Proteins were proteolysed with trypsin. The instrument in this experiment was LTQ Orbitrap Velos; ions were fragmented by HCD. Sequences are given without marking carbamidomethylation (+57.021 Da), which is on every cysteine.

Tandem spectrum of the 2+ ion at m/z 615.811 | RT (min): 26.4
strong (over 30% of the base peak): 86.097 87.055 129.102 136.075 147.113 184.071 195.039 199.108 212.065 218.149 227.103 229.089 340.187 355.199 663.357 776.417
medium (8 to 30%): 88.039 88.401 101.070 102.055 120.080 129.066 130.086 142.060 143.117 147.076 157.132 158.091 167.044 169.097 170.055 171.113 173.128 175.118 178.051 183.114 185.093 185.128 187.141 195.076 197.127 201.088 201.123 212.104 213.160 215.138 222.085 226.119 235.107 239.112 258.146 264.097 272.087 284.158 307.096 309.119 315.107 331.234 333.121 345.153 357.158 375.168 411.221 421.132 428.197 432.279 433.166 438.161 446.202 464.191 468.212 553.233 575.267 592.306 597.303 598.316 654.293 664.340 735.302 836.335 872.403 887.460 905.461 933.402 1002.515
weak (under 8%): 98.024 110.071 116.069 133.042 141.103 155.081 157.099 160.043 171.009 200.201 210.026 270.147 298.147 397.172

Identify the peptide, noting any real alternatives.
  NNPELACTLAK, probability 0.99

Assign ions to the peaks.
86.097 [immonium L/I], 87.055 [a1], 102.055 [immonium E], 129.102 [y1-H2O], 130.086 [y1-NH3], 133.042 [immonium C(cam)], 147.113 [y1], 201.123 [y2-NH3], 212.065 [b2-NH3], 218.149 [y2], 229.089 [b2], 298.147 [a3], 309.119 [b3-NH3], 315.107 [ACT-H2O internal], 331.234 [y3], 333.121 [ACT internal], 340.187 [PEL internal], 357.158 [CTL-H2O internal], 375.168 [CTL internal], 411.221 [PELA internal], 432.279 [y4], 438.161 [b4-NH3], 446.202 [LACT internal], 592.306 [y5], 663.357 [y6], 776.417 [y7], 887.460 [y8-H2O], 905.461 [y8], 1002.515 [y9]

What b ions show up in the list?
b2.

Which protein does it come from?
14-3-3 protein theta (Ywhaq, P68254), residues 183 to 193.

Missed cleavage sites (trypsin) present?
It has none.

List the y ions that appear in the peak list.
y1, y2, y3, y4, y5, y6, y7, y8 and y9.